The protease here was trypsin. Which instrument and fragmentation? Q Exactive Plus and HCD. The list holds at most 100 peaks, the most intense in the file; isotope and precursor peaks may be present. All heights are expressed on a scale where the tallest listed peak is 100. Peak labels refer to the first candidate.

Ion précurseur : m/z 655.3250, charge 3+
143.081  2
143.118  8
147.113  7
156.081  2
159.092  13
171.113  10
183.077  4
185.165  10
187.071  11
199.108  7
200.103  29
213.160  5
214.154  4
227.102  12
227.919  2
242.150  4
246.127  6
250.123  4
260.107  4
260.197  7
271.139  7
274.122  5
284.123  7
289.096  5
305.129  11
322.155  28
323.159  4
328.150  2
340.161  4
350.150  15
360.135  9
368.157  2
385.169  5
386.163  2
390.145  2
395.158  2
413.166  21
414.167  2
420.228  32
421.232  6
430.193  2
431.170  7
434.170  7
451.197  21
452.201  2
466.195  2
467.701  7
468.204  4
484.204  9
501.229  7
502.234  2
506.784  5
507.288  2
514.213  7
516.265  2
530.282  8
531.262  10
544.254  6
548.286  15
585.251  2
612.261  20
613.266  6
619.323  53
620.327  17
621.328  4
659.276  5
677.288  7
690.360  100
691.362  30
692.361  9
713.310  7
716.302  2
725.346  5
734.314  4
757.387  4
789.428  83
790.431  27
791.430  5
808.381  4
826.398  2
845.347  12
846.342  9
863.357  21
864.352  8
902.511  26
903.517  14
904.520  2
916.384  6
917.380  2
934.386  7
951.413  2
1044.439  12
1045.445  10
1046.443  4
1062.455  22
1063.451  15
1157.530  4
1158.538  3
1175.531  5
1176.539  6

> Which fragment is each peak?
147.113: y1 +K
260.197: y2 +L
420.228: y3 +C(+57.02)
548.286: y4 +Q
619.323: y5 +A
690.360: y6 +A
789.428: y7 +V
902.511: y8 +I
757.387: y14^2
350.150: b2 +WY
451.197: b3 +T
677.288: b5 +PE
734.314: b6 +G
863.357: b7 +E
934.386: b8 +A
1062.455: b9 +Q
1175.531: b10 +I
531.262: y4-NH3
659.276: b5-H2O
716.302: b6-H2O
845.347: b7-H2O
916.384: b8-H2O
1044.439: b9-H2O
1157.530: b10-H2O
322.155: a2
143.081: int. AA
143.118: int. VA-CO
171.113: int. VA
185.165: int. IV-CO
187.071: int. EG
199.108: int. TP
200.103: int. AQ
213.160: int. IV
214.154: int. QI-CO
227.102: int. PE
242.150: int. QI
246.127: int. C(+57.02)L-CO
271.139: int. AAQ
274.122: int. C(+57.02)L
284.123: int. PEG
289.096: int. QC(+57.02)
328.150: int. TPE
360.135: int. AQC(+57.02)
385.169: int. TPEG
413.166: int. PEGE
431.170: int. AAQC(+57.02)
484.204: int. PEGEA
612.261: int. PEGEAQ
159.092: imm(W)
323.159: a2 13C
414.167: int. PEGE 13C
421.232: y3 13C
452.201: b3 13C
613.266: int. PEGEAQ 13C
620.327: y5 13C
621.328: y5 13C2
691.362: y6 13C
692.361: y6 13C2
790.431: y7 13C
791.430: y7 13C2
864.352: b7 13C
903.517: y8 13C
904.520: y8 13C2
917.380: b8-H2O 13C
1045.445: b9-H2O 13C
1046.443: b9-H2O 13C2
1063.451: b9 13C
1158.538: b10-H2O 13C
1176.539: b10 13C

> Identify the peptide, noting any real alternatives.
WYTPEGEAQIVAAQC(+57.02)LK (near certain)